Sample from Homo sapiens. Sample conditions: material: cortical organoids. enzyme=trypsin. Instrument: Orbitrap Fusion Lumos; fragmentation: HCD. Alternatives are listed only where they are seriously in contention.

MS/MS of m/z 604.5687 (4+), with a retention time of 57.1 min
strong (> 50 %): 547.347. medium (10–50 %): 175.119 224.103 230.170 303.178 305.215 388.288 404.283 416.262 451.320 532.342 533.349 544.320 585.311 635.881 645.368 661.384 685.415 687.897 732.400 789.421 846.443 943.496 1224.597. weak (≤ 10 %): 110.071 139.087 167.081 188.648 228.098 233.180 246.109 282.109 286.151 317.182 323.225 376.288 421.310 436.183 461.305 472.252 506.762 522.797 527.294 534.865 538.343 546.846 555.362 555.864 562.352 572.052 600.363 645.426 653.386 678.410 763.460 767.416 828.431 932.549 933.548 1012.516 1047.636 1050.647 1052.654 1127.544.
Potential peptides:
  [TMTpro]-VQEK[TMTpro]PDS[Phospho]PGGSTQIQR, probability 0.99
Modified residues: a TMTpro tag on the N-terminus, a TMTpro tag on K4 and phosphorylation on S7
Elemental formula: C87[13C]14H170N25[15N]4O36P
Calculated mass: 2414.2452 Da
Precursor mass error: +0.2 ppm
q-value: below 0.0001
Source protein: Unconventional myosin-IXb (MYO9B, Q13459)
Observed mass: 2414.246 Da
Order not fixed by the main ion series: P5-D6
Fragment ions: y1 175.119; int. GST-H2O 228.098; int. GST 246.109; y2-NH3 286.151; y2 303.178; tag ion 305.215; a1 376.288; b1 404.283; y3 416.262; y9++ 472.252; y10-H3PO4++ 506.762; y4-NH3 527.294; b2 532.342; b4-H2O++ 538.343; y4 544.320; b4++ 547.347; int. EK[TMTpro] 562.352; y5 645.368; b6++ 653.386; b3 661.384; b7-H3PO4++ 687.897; y6 732.400; y7 789.421; y8-H2O 828.431; y8 846.443; y9 943.496; y10-H3PO4 1012.516; y11-H3PO4 1127.544; y12-H3PO4 1224.597